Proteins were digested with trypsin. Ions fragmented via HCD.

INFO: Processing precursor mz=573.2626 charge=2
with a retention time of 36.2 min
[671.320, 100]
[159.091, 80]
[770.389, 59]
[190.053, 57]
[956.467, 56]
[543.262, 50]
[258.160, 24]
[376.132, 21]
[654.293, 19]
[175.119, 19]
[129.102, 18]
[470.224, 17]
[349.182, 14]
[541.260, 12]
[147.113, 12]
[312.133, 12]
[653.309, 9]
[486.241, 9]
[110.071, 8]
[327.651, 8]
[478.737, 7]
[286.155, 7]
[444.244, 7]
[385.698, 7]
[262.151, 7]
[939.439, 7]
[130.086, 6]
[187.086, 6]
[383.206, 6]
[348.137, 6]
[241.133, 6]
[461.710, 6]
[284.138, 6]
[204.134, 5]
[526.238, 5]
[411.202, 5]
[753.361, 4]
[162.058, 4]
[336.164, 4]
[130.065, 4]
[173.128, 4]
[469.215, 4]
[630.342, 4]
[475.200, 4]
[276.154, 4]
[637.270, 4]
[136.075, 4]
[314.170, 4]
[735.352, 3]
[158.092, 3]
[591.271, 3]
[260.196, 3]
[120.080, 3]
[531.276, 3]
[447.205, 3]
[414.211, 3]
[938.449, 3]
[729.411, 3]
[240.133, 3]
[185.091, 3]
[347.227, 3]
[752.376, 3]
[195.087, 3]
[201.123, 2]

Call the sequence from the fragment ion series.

The precursor's neutral mass is 1144.511 Da, given m/z 573.2626 and charge 2+.

y ladder from the C-terminus, baseline water + proton = 19.018:
y1 175.119: +156.101 = R
y2 262.151: +87.032 = S
y3 349.182: +87.031 = S
y4 486.241: +137.059 = H
y5 543.262: +57.021 = G
y6 671.320: +128.058 = Q
y7 770.389: +99.069 = V
y8 956.467: +186.078 = W
From: last y ion; to: whole peptide (MH+); difference: 189.05 = M(+15.99) with the terminal +42.01

From a start of one proton (1.007), the b ions read from the N-terminal end:
b1 190.053: +189.046 = M(+15.99) with the terminal +42.01
b2 376.132: +186.079 = W
b3 475.200: +99.068 = V

Sequence matched: (ac)-M(ox)WVQGHSSR (theoretical mass 1144.508 Da).

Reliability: secure, 99%
Ions assigned: y1 = 175.119, y2 = 262.151, y3 = 349.182, y4 = 486.241, y5 = 543.262, y6 = 671.320, y6(2+) = 336.164, y7 = 770.389, y7(2+) = 385.698, y8 = 956.467, y8(2+) = 478.737, b1 = 190.053, b2 = 376.132, b3 = 475.200, y1-17 = 158.092, y4-17 = 469.215, y5-17 = 526.238, y6-18 = 653.309, y6-17 = 654.293, y6-17(2+) = 327.651, y7-18 = 752.376, y7-17 = 753.361, y8-18 = 938.449, y8-17 = 939.439, y8-17(2+) = 470.224, b2-64 = 312.133, b3-64 = 411.202, a1 = 162.058, a2 = 348.137, a3 = 447.205, prec-64(2+) = 541.260, int(GH) = 195.087, int(WV-28) = 258.160, int(WV) = 286.155, int(WVQ) = 414.211, imm(H) = 110.071, imm(W) = 159.091